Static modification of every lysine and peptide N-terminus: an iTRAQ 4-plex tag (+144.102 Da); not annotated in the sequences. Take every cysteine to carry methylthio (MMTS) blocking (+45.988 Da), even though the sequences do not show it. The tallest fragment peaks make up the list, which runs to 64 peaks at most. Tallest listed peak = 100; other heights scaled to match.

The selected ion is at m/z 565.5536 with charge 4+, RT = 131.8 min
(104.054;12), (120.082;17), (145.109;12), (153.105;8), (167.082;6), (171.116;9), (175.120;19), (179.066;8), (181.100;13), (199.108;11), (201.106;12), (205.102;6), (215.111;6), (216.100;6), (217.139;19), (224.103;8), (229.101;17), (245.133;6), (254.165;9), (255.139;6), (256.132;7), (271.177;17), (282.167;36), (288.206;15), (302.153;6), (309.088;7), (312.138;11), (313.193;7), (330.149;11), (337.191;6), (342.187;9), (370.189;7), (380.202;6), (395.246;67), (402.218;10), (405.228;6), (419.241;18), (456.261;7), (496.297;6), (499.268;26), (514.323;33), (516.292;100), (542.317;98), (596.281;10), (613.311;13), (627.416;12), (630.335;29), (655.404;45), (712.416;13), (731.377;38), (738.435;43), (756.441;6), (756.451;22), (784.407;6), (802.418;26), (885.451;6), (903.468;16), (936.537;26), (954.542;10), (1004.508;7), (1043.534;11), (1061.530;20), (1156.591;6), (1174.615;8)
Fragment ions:
175.120: y1
288.206: y2
419.241: y3
516.292: y4
630.335: y5
731.377: y6
802.418: y7
903.468: y8
1004.508: y9
1061.530: y10
1174.615: y11
282.167: b1
395.246: b2
542.317: b3
655.404: b4
756.451: b5
954.542: b7
271.177: y2-NH3
402.218: y3-NH3
499.268: y4-NH3
613.311: y5-NH3
784.407: y7-H2O
885.451: y8-H2O
1043.534: y10-H2O
1156.591: y11-H2O
738.435: b5-H2O
936.537: b7-H2O
514.323: a3
199.108: internal TP
302.153: internal MLG
104.054: imm. M
120.082: imm. F
145.109: cleaved tag
Leading candidate: HLFITPTMLGTTATNPMLR
Match confidence: 99%
Monoisotopic mass: 2258.2037 Da | Precursor error: -8.1 ppm | Intensity explained: 75% | Neutral mass: 2258.185 Da | Order not shown by the fragments: P6-T7

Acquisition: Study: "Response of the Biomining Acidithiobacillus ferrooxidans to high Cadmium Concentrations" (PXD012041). The sample was taken from Acidithiobacillus ferrooxidans ATCC 53993. Sample conditions: strain: ATCC 53993; material: cells; itraq mix: control (114), adapted to 100 mM CdSO4 (115), 60 min shock in 75 mM CdSO4 (116). Enzyme: trypsin. The instrument used was TripleTOF 5600.